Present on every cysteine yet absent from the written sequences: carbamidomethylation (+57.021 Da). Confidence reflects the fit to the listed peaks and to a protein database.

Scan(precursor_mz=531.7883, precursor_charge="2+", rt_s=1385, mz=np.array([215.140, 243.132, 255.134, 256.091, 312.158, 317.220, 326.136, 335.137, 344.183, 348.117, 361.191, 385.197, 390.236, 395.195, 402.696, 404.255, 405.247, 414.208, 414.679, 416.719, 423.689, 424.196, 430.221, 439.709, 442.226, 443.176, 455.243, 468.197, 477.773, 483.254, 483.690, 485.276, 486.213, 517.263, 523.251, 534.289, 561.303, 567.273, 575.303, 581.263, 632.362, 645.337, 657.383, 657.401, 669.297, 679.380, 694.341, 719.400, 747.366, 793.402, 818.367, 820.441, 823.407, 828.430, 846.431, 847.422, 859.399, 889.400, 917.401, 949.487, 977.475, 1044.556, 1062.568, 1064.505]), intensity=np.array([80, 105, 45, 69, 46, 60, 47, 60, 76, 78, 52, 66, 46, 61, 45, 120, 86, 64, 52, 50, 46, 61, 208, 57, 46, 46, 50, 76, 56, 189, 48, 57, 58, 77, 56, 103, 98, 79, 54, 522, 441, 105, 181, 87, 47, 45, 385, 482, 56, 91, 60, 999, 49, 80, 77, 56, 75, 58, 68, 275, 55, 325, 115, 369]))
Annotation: y(3) +VAK (317.220), y(4) +S (404.255), y(6) +VE (632.362), y(7) +S (719.400), y(8) +T (820.441), y(9) +E (949.487), b(2) +LE (243.132), b(3) +T (344.183), a(2) (215.140), precursor (1062.568)
ID: LETSVESVAK
Estimated confidence: high, 99%
PTMs: none | Formula: C45H79N11O18 | Monoisotopic mass: 1061.5605 Da | Intensity explained: 35% | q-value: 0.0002 | Protein: NAD(FAD)-utilizing dehydrogenase (CCNA_01545, A0A0H3C7P9) | Residues: 127-136 | Taxon: Caulobacter vibrioides

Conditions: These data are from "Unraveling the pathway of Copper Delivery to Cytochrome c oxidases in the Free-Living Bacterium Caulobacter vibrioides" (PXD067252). Organism of origin: Caulobacter vibrioides NA1000. Conditions of this sample: strain: NA1000; material: whole cells. Digest: trypsin. The mass spectrometer was timsTOF Pro.